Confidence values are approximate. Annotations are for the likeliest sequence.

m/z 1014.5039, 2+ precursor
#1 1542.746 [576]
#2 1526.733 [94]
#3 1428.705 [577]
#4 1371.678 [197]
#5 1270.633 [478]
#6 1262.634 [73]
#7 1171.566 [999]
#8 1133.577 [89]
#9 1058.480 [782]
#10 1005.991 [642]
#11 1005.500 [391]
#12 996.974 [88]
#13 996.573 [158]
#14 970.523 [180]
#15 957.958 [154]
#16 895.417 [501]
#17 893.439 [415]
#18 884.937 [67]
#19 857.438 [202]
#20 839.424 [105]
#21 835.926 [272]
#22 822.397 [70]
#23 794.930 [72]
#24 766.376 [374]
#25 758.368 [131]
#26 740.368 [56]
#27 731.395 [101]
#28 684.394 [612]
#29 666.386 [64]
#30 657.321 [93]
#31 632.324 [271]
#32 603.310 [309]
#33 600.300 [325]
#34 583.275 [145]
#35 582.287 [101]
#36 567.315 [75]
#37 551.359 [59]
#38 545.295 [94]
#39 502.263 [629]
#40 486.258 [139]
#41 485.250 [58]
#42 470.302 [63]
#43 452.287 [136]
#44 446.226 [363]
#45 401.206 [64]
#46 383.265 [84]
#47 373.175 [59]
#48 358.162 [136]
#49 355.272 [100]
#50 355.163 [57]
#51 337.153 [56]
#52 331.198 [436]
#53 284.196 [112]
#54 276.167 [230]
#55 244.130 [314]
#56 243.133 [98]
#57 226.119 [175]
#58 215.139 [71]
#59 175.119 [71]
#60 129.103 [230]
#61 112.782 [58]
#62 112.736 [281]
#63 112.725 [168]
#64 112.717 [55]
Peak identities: y1 = 175.119 | y2 = 276.167 | y4 = 502.263 | y5 = 603.310 | y6 = 766.376 | y7 = 895.417 | y8 = 1058.480 | y9 = 1171.566 | y10 = 1270.633 | y11 = 1371.678 | y12 = 1428.705 | y13 = 1542.746 | y14++ = 835.926 | y15++ = 893.439 | y16++ = 957.958 | b2 = 243.133 | b3 = 358.162 | b4 = 486.258 | b5 = 600.300 | b6 = 657.321 | b7 = 758.368 | b8 = 857.438 | b9 = 970.523 | b10 = 1133.577 | b11 = 1262.634 | b13 = 1526.733 | b5-H2O = 582.287 | b5-NH3 = 583.275 | b8-H2O = 839.424 | a2 = 215.139 | precursor-H2O++ = 1005.500 | precursor-NH3++ = 1005.991 | DK internal = 244.130 | EDK-H2O internal = 355.163 | EDK internal = 373.175
Peptide call: IEDKNGTVLYEYTPETR 0.99
Mods: none
Calculated monoisotopic mass: 2026.9848 Da
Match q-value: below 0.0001
From protein: Peptidoglycan glycosyltransferase (Celly_1413, F0RHX6)
Residues: 605-621
Taxon: Cellulophaga lytica
Observed mass: 2026.993 Da
Order not fixed by the main ion series: P14-E15

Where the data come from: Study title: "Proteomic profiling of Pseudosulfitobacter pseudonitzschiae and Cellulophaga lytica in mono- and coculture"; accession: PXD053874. Organisms in this study: Cellulophaga lytica and Pseudosulfitobacter pseudonitzschiae. Recorded for this sample: material: cells from agar colonies; medium: RMAR agar (1.2% agar). The proteins underwent trypsin digestion. Run on Orbitrap Exploris 480, fragmented with HCD.